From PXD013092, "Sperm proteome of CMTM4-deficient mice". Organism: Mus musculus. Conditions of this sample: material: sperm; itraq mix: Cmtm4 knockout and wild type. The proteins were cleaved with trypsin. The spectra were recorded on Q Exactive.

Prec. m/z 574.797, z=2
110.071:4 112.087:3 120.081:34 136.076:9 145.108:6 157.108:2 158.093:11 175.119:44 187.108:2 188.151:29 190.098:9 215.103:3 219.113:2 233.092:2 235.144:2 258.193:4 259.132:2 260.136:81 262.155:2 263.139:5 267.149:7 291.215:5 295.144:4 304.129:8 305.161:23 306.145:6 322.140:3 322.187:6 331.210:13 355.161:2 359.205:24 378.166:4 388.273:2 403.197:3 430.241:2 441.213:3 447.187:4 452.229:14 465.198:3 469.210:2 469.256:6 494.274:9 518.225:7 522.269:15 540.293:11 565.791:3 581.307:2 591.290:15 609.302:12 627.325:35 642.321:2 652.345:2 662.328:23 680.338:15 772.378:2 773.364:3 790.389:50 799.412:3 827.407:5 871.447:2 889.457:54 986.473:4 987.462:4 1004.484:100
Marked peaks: 175.119 y1+ +R; 322.187 y2+ +F; 469.256 y3+ +F; 540.293 y4+ +A; 627.325 y5+ +S; 790.389 y6+ +Y; 889.457 y7+ +V; 260.136 b1+ +(+144.10)-D; 359.205 b2+ +V; 522.269 b3+ +Y; 609.302 b4+ +S; 680.338 b5+ +A; 827.407 b6+ +F; 157.108 y1-H2O+; 158.093 y1-NH3+; 305.161 y2-NH3+; 452.229 y3-NH3+; 772.378 y6-H2O+; 773.364 y6-NH3+; 871.447 y7-H2O+; 591.290 b4-H2O+; 662.328 b5-H2O+; 331.210 a2+; 494.274 a3+; 581.307 a4+; 652.345 a5+; 799.412 a6+; 565.791 parent-H2O++; 219.113 int. AF; 235.144 int. VY-CO; 263.139 int. VY; 267.149 int. FF-CO; 295.144 int. FF; 304.129 int. YSA-H2O; 306.145 int. SAF; 322.140 int. YSA; 469.210 int. YSAF; 112.087 imm R-NH3; 120.081 imm F; 136.076 imm Y; 145.108 whole tag
Peptide: (+144.10)-DVYSAFFR
Est. probability: 0.99
Chemical formula: C52[13C]3H77N12[15N]O14
Calculated monoisotopic mass: 1147.5784 Da
Matched intensity: 74%
Bonds covered: 7 of 7
Measured neutral mass: 1147.579 Da